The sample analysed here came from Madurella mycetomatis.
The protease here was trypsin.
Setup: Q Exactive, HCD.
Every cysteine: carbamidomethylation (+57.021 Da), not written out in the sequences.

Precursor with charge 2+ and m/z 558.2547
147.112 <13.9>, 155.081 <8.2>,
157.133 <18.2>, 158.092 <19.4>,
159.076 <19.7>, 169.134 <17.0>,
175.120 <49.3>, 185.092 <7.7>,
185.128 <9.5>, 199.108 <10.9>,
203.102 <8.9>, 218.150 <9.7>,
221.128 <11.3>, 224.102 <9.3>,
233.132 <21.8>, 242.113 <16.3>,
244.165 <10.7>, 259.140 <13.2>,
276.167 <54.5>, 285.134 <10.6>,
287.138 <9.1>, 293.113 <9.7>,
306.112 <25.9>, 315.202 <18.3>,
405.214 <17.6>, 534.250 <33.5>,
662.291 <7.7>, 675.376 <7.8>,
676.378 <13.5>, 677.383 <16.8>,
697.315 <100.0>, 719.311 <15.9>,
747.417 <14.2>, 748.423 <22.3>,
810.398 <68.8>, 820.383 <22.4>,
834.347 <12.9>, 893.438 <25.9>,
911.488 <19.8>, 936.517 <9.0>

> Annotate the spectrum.
y1 +R: 175.120
y2 +T: 276.167
y3 +E: 405.214
y4 +E: 534.250
y5 +Y: 697.315
y6 +I: 810.398
b2 +SA: 159.076
b3 +M[Oxidation]: 306.112
y1-NH3: 158.092
y2-NH3: 259.140
y7-CH4SO: 893.438
b3-CH4SO: 242.113
int YE: 293.113

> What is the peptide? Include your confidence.
- SAM[Oxidation]IYEETR (99%)